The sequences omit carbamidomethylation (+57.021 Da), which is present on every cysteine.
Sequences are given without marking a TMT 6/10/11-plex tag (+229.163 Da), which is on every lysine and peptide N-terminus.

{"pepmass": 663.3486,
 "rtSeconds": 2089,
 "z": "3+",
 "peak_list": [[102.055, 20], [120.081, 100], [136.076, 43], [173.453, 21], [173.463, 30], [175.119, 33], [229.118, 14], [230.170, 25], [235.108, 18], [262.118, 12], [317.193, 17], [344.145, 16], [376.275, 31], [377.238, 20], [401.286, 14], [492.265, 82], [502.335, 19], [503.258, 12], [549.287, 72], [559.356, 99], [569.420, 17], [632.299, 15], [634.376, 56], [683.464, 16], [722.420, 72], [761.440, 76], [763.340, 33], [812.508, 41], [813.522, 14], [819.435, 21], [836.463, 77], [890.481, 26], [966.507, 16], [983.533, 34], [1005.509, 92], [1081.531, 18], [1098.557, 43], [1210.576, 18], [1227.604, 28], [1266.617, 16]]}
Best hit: FN[+0.9840]GIVEDFNYGTLLR, probability 99%
Modified residues: deamidation on N2
Elemental formula: C89[13C]4H139N20[15N]O27
Theoretical neutral mass: 1987.0254 Da
Share of listed intensity explained: 77%
Cleavages seen: 12 of 14
Protein match: Protein PBDC1 (PBDC1, Q9BVG4)
Species: Homo sapiens
Precursor neutral mass: 1987.024 Da
Order not shown by the fragments: I4-V5
Peaks accounted for:
y1: 175.119
y3: 401.286
y4: 502.335
y5: 559.356
y6: 722.420
y7: 836.463
y8: 983.533
y9: 1098.557
y10: 1227.604
b1: 377.238
b2: 492.265
b3: 549.287
b5: 761.440
b6: 890.481
b7: 1005.509
b9: 1266.617
y7-17: 819.435
y8-17: 966.507
y9-17: 1081.531
y10-17: 1210.576
int(VE): 229.118
int(FN): 262.118
int(VED): 344.145
imm(E): 102.055
imm(F): 120.081
imm(Y): 136.076
tag ion: 230.170

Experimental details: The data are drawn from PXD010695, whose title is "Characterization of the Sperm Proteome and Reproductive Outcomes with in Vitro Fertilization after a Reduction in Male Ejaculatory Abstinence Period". Species sampled: Homo sapiens. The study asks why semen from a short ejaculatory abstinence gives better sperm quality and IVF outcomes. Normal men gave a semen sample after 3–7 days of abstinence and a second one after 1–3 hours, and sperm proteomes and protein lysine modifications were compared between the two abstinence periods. Conditions of this sample: material: sperm from semen; clinical group: normal. The peptides result from digestion with trypsin. Mass spectrometer: Orbitrap Fusion. Fragmentation method: HCD.